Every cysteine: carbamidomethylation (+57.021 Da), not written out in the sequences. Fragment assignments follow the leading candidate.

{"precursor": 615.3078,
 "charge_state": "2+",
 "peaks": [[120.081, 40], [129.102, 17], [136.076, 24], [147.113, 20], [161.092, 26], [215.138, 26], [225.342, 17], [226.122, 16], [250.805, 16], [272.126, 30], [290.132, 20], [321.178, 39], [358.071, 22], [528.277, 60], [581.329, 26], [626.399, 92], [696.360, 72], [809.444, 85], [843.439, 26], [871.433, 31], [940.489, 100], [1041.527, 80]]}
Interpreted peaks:
y1 147.11
y3 321.18
y5 581.33
y6 696.36
y7 809.44
y8 940.49
y9 1041.53
b3 290.13
y1-H2O 129.10
b3-H2O 272.13
a2 161.09
F immonium 120.08
Possible identities:
1) STTMLDFISSK	99%
Modified residues: none | Calculated mass: 1228.6009 Da | Matched intensity: 63% | Cleavages seen: 7 of 10 | Neutral mass: 1228.601 Da | Residues whose order the peaks leave open: S1-T2, F7-I8

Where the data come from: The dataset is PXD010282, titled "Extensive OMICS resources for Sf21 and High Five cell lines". The study covers Spodoptera frugiperda and Trichoplusia ni. Sample details: strain: High Five; material: cells; extract: tryptic peptides, high pH reversed-phase prefractionated; method: MaxQuant Andromeda peak list, HCD FTMS. Digestion enzyme: trypsin. Multiply charged fragments may be listed at their singly charged m/z, since the data were charge-deconvoluted.